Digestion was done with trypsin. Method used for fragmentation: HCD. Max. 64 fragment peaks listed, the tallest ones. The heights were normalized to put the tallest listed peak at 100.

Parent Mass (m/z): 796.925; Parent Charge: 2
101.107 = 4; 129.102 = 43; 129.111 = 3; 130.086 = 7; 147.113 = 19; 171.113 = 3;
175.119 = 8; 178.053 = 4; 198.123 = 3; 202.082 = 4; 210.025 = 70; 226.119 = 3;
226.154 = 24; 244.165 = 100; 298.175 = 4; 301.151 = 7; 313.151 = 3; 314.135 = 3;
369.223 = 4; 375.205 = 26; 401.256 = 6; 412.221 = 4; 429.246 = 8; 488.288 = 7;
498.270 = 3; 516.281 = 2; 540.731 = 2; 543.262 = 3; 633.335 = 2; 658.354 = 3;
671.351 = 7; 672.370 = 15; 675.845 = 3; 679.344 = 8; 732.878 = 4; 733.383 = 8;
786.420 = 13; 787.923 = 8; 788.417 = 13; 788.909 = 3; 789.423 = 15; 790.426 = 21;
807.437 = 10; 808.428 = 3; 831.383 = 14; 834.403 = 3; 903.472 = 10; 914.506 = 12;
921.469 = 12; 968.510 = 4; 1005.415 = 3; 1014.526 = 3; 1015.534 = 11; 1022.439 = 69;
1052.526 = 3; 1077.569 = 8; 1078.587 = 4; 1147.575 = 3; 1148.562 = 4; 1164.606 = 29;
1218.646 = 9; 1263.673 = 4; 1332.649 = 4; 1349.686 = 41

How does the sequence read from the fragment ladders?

The precursor, m/z 796.925 with charge state 2+, has neutral mass 1591.835 Da.

Reading from the C-terminal end, the y series starts at water plus a proton (19.018):
y1 147.113: +128.095 = K
y2 244.165: +97.052 = P
y3 375.205: +131.040 = M
y4 488.288: +113.083 = L/I
y6 672.370: +184.082 = possibly P + S (order not shown)
y7 786.420: +114.050 = N
y8 914.506: +128.086 = K
y9 1077.569: +163.063 = Y
y10 1164.606: +87.037 = S
y11 1263.673: +99.067 = V
Whole peptide (MH+) minus the last y ion: 329.17 = residues left unassigned

b ladder (N-terminus first), start = proton (1.007):
b ion 429.246: +428.239 = residues left unassigned
b ion 516.281: +87.035 = S
b ion 679.344: +163.063 = Y
b ion 807.437: +128.093 = K
b ion 921.469: +114.032 = N
b ion 1218.646: +297.177 = residues left unassigned
b ion 1349.686: +131.040 = M
Step from the final b ion to the whole peptide (MH+ - H2O): 225.15 = possibly K + P (order not shown)

Combined: <gap 329.17>VSYKN<gap 184.082>LMPK. These steps give only the mass of each gap. Leu and Ile weigh the same, so both are written L.

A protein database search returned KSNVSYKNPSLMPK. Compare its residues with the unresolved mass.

329.17 = KSN (calculated 329.170)
184.082 = PS (calculated 184.085)
Calculated mass 1591.839 Da; observed 1591.835 Da.

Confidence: 99%
What each peak is:
- 101.107: a(1)
- 129.102: y(1)-H2O
- 130.086: y(1)-NH3
- 147.113: y(1)
- 198.123: b(2)-H2O
- 202.082: internal SN
- 226.154: y(2)-H2O
- 244.165: y(2)
- 298.175: internal PSL
- 301.151: internal SNV
- 313.151: b(3)-NH3
- 375.205: y(3)
- 412.221: b(4)-NH3
- 429.246: b(4)
- 488.288: y(4)
- 498.270: b(5)-H2O
- 516.281: b(5)
- 672.370: y(6)
- 679.344: b(6)
- 732.878: y(13)²⁺
- 786.420: y(7)
- 787.923: precursor-H2O²⁺
- 788.417: precursor-NH3²⁺
- 789.423: b(7)-H2O
- 807.437: b(7)
- 903.472: b(8)-H2O
- 914.506: y(8)
- 921.469: b(8)
- 1077.569: y(9)
- 1147.575: y(10)-NH3
- 1164.606: y(10)
- 1218.646: b(11)
- 1263.673: y(11)
- 1332.649: b(12)-NH3
- 1349.686: b(12)